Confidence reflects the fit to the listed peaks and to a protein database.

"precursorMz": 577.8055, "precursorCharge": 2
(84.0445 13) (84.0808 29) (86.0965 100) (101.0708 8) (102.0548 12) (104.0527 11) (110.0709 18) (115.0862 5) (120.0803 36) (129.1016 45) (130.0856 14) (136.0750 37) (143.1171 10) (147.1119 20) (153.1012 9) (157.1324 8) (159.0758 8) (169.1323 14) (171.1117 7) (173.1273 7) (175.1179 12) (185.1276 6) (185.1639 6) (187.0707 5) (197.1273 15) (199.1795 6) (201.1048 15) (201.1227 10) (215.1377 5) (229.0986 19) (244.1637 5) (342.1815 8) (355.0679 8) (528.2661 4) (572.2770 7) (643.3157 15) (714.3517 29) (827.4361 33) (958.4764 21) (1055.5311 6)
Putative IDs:
1) VPMLAAYAYR (99%)
Molecular formula: C54H83N13O13S
Calculated monoisotopic mass: 1153.5954 Da
Intensity explained: 56%
Observed mass: 1153.596 Da
Order taken from the database: Y7-Y9
Marked peaks: y1 175.1179, y4 572.2770, y5 643.3157, y6 714.3517, y7 827.4361, y8 958.4764, y9 1055.5311, y9^2 528.2661, b2 197.1273, a2 169.1323, int LA-CO 157.1324, int LA 185.1276, int PM-CO 201.1048, int PM 229.0986, int PML 342.1815, imm(L/I) 86.0965, imm(M) 104.0527, imm(Y) 136.0750

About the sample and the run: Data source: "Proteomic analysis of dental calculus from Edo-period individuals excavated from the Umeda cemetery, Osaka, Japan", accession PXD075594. The sample: organism: Homo sapiens; material: dental calculus (archaeological). Protease: trypsin. The mass spectrometer used was Q Exactive Plus, with HCD as the fragmentation method.